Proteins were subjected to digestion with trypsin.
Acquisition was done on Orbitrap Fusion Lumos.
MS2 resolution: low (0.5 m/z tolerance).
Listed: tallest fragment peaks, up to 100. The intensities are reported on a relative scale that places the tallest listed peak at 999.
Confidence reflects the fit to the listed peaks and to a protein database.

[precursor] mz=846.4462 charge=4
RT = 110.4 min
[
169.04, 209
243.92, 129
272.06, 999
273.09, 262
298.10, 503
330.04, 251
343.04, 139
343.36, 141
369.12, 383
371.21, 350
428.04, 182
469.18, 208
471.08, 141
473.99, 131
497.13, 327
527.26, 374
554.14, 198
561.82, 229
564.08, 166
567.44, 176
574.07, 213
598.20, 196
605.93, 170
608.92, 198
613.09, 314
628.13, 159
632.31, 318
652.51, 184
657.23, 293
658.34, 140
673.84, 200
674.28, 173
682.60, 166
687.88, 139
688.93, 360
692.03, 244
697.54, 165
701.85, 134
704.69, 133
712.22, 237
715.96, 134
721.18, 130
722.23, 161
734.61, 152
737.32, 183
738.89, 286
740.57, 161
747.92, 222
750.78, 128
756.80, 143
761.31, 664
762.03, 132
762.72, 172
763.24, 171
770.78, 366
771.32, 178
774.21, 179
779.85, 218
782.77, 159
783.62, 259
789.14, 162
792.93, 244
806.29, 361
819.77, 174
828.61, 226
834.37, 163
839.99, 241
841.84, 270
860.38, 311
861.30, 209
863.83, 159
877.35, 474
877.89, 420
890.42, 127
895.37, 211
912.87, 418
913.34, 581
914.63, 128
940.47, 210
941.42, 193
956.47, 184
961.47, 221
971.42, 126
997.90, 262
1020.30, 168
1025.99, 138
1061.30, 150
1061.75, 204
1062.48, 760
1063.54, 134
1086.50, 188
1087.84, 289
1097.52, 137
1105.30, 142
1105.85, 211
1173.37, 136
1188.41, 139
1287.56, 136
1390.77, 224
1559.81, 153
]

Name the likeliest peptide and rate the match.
{"ALKDQTPGKISTGATAAAAAPAEAQTTVENFVPR": "high"}

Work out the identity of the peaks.
y2	272.06
y9	1062.48
y6	761.31
b19^2+	877.89
b20^2+	912.87
b10^2+	527.26
b16^2+	770.78
b17^2+	806.29
y3	371.21
y5	632.31
y7	860.38
b6	657.23
y12	1390.77
y8	961.47
y14^2+	779.85
y7 M+1	861.30
b23^2+	1061.75
b7-NH3	737.32
b6 M+1	658.34
b24^2+	1097.52
y9 M+1	1063.54